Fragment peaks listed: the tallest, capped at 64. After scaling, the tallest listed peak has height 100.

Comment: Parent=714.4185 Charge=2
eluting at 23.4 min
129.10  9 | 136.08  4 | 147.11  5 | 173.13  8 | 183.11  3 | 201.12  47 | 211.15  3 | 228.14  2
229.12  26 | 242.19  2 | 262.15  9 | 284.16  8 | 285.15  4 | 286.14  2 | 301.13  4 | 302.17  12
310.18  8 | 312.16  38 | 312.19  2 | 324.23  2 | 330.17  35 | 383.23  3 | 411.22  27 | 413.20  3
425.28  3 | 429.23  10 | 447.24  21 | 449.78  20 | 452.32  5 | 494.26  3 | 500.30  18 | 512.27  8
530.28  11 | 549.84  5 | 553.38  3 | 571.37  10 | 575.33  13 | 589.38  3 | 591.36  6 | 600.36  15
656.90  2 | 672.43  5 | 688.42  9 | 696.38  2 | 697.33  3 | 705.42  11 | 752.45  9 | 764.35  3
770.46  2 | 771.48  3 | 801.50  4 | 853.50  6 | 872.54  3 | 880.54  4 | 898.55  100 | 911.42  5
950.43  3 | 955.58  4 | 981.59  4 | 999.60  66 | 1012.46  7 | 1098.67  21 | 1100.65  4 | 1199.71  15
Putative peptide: DLTVTPIIKHYK
Confidence: 99%
Precursor error: +2.8 ppm
Bonds covered: 11 of 11
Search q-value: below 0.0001
Precursor neutral mass: 1426.822 Da
Peak identities:
129.10  9 "y(1)-H2O" | 136.08  4 "Imm-Y" | 147.11  5 "y(1)" | 173.13  8 "?" | 183.11  3 "?" | 201.12  47 "a(2)" | 211.15  3 "internal PI" | 228.14  2 "?"
229.12  26 "b(2)" | 242.19  2 "internal IK" | 262.15  9 "?" | 284.16  8 "?" | 285.15  4 "?" | 286.14  2 "?" | 301.13  4 "internal HY" | 302.17  12 "a(3)"
310.18  8 "y(2)" | 312.16  38 "b(3)-H2O" | 312.19  2 "internal TPI" | 324.23  2 "internal PII" | 330.17  35 "b(3)" | 383.23  3 "?" | 411.22  27 "b(4)-H2O" | 413.20  3 "?"
425.28  3 "?" | 429.23  10 "b(4)" | 447.24  21 "y(3)" | 449.78  20 "y(7) 2+" | 452.32  5 "internal PIIK" | 494.26  3 "?" | 500.30  18 "y(8) 2+" | 512.27  8 "b(5)-H2O"
530.28  11 "b(5)" | 549.84  5 "y(9) 2+" | 553.38  3 "?" | 571.37  10 "?" | 575.33  13 "y(4)" | 589.38  3 "internal PIIKH" | 591.36  6 "y(10)-H2O 2+" | 600.36  15 "y(10) 2+"
656.90  2 "y(11) 2+" | 672.43  5 "?" | 688.42  9 "y(5)" | 696.38  2 "?" | 697.33  3 "?" | 705.42  11 "?" | 752.45  9 "internal PIIKHY" | 764.35  3 "?"
770.46  2 "?" | 771.48  3 "?" | 801.50  4 "y(6)" | 853.50  6 "b(8)" | 872.54  3 "?" | 880.54  4 "?" | 898.55  100 "y(7)" | 911.42  5 "?"
950.43  3 "?" | 955.58  4 "?" | 981.59  4 "b(9)" | 999.60  66 "y(8)" | 1012.46  7 "?" | 1098.67  21 "y(9)" | 1100.65  4 "b(10)-H2O" | 1199.71  15 "y(10)"

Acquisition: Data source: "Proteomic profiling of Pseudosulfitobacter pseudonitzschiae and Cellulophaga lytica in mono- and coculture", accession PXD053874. The study's record names Cellulophaga lytica and Pseudosulfitobacter pseudonitzschiae. The sample: material: cells from agar colonies; medium: RMAR agar (1.2% agar). The peptides come from proteins digested with trypsin. Spectra were acquired by HCD fragmentation; the instrument was Orbitrap Exploris 480.